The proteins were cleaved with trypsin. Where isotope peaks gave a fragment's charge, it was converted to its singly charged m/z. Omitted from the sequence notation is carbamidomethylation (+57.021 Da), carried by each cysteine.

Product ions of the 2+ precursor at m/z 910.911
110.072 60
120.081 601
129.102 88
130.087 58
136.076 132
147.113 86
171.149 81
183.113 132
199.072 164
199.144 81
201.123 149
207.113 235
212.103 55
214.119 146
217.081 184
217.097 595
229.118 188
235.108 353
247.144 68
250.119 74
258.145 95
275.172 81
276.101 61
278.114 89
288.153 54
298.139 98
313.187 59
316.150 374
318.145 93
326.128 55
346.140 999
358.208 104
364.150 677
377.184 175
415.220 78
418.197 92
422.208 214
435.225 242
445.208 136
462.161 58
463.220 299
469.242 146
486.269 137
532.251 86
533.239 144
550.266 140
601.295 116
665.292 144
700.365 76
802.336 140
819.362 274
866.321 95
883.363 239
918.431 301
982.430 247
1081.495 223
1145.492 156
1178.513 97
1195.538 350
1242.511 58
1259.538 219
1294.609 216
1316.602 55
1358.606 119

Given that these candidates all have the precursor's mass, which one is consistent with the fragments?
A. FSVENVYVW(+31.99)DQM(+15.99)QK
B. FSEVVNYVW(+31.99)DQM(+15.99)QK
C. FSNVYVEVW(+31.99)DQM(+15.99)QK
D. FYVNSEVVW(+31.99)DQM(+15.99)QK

B = FSEVVNYVW(+31.99)DQM(+15.99)QK. Matching b and y ions: 11 for A, 13 for B, 8 for C and 8 for D.

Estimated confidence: 0.90
Labelled peaks: 120.081 imm F, 129.102 y1-H2O, 130.087 y1-NH3, 136.076 imm Y, 147.113 y1, 171.149 int(VV-CO), 199.072 int(SE-H2O), 199.144 int(VV), 201.123 int(EV-CO), 207.113 a2, 214.119 int(VN), 217.081 int(SE), 217.097 b2-H2O, 229.118 int(EV), 235.108 b2, 250.119 int(NY-CO), 258.145 y2-NH3, 275.172 y2, 276.101 int(QM(+15.99)), 278.114 int(NY), 298.139 int(SEV-H2O), 313.187 int(VVN), 316.150 int(SEV), 318.145 int(VW(+31.99)), 346.140 b3-H2O, 358.208 y3-CH4SO, 364.150 b3, 377.184 int(VNY), 415.220 int(SEVV), 422.208 y3, 435.225 a4, 445.208 b4-H2O, 462.161 int(W(+31.99)DQ), 463.220 b4, 486.269 y4-CH4SO, 533.239 y4-NH3, 550.266 y4, 601.295 y5-CH4SO, 665.292 y5, 819.362 y6-CH4SO, 883.363 y6, 918.431 y7-CH4SO, 982.430 y7, 1081.495 y8-CH4SO, 1145.492 y8, 1195.538 y9-CH4SO, 1242.511 y9-NH3, 1259.538 y9, 1294.609 y10-CH4SO, 1358.606 y10